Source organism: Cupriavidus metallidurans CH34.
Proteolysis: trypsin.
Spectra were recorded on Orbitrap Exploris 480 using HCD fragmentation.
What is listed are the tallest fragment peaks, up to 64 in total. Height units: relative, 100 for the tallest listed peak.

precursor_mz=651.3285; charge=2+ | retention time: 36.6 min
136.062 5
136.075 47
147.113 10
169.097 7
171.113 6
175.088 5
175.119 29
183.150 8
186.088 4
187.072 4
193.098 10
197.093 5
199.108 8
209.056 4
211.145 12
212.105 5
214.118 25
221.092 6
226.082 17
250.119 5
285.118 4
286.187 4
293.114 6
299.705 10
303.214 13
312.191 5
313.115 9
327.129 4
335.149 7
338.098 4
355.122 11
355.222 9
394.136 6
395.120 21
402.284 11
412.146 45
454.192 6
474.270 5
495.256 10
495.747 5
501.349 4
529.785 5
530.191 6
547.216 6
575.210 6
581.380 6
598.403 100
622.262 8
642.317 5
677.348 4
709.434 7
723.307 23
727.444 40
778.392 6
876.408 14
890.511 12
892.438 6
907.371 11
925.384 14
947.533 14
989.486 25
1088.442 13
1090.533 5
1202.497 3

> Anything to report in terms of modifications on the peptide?
Modified: yes (cyclisation to pyroglutamate on the N-terminus).

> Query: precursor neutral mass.
The value is 1300.642 Da, the product of (m/z − 1.00728) and 2.

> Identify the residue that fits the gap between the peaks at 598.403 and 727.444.
Delta = 129.041; match: glutamate (E) (residue mass 129.043).

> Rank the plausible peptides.
  (-17.03)-QNEGYEPVVKR (confidence 0.99)

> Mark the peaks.
136.075 = Imm-Y; 175.119 = y1; 187.072 = internal EG; 193.098 = internal GY-CO; 209.056 = b2-NH3; 221.092 = internal GY; 226.082 = b2; 286.187 = y2-NH3; 293.114 = internal YE; 299.705 = y5(2+); 303.214 = y2; 327.129 = a3; 338.098 = b3-NH3; 355.122 = b3; 355.222 = y6-H2O(2+); 394.136 = b4-H2O; 395.120 = b4-NH3; 402.284 = y3; 412.146 = b4; 474.270 = y8(2+); 501.349 = y4; 529.785 = y9-H2O(2+); 547.216 = a5; 575.210 = b5; 581.380 = y5-NH3; 598.403 = y5; 642.317 = precursor-H2O(2+); 709.434 = y6-H2O; 727.444 = y6; 890.511 = y7; 947.533 = y8

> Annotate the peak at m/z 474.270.
The identity of the m/z 474.270 peak is y8(2+): the last 8 residues (GYEPVVKR), charge 2+.

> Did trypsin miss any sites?
The missed-cleavage count is 1, with no cut after K10.

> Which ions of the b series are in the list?
b2, b3, b4 and b5.

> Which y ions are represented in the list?
y1, y2, y3, y4, y5, y6, y7 and y8.